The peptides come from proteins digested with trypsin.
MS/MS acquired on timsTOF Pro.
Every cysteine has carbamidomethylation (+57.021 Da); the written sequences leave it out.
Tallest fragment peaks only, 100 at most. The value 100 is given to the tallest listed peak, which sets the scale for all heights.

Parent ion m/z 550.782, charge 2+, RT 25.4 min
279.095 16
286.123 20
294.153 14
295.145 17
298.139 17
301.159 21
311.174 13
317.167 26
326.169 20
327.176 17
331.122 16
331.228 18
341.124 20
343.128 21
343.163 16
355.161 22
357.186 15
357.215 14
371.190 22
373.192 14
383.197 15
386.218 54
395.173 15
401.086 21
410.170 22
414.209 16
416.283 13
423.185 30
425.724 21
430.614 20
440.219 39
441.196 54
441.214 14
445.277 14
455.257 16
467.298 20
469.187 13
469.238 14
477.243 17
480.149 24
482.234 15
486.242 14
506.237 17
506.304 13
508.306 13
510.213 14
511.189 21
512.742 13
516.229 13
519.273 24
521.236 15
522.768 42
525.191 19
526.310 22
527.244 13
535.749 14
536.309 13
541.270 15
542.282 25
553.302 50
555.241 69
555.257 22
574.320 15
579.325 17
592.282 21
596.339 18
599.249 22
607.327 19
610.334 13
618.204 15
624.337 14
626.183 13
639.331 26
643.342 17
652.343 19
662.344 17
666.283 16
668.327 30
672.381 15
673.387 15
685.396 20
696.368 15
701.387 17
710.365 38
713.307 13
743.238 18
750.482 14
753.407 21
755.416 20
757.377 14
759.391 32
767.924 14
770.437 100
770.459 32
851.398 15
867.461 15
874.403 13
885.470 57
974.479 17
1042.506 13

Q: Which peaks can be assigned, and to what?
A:
mz,ion
770.437,y7
885.470,y8
410.170,b4-18
753.407,y7-17
331.228,y3
331.122,b3
574.320,y5
673.387,y6
867.461,y8-18
510.213,b5-17
445.277,y4
527.244,b5

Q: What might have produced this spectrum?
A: SQDPVENIAK
How sure: 99%

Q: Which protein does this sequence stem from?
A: Collagen alpha-1(XII) chain (A0A8C7QTA8, Oncorhynchus mykiss), residues 235 to 244; it is shared, with other genes numbering 10.

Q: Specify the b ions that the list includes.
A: b3 and b5.

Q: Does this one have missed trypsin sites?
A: No missed cleavages.

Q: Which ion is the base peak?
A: The signal at m/z 770.437 is annotated y7: the last 7 residues (PVENIAK), charge 1+.